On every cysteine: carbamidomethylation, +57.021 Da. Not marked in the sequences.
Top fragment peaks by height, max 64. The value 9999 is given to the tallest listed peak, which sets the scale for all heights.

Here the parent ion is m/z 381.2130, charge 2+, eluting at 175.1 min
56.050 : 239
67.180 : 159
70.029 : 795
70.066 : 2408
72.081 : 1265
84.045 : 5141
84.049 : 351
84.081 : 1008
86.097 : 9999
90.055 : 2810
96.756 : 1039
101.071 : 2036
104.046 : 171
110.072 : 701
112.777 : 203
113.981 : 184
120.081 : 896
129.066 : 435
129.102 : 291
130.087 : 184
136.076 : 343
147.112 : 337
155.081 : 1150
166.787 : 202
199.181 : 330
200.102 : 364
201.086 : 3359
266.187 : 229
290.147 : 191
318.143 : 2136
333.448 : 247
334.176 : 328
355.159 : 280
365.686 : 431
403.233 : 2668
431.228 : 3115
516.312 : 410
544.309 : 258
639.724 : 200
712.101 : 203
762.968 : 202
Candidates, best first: {"LPGYLQA": "favoured, 80%"}
What each peak is:
* 70.066 = immonium P
* 84.045 = immonium Q-17
* 86.097 = immonium L/I
* 90.055 = y1
* 101.071 = immonium Q
* 136.076 = immonium Y
* 155.081 = internal-PG
* 200.102 = y2-18
* 201.086 = y2-17
* 318.143 = internal-PGY
* 334.176 = internal-GYL
* 403.233 = a4
* 431.228 = b4
* 544.309 = b5

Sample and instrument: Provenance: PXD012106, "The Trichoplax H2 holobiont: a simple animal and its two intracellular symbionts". The sample was sourced from Trichoplax sp. H2. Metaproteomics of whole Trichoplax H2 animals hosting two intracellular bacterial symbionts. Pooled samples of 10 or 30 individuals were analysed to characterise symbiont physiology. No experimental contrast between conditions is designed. Sample conditions: material: whole animals. Cleavage enzyme: trypsin. Instrument = Q Exactive; fragmentation = HCD.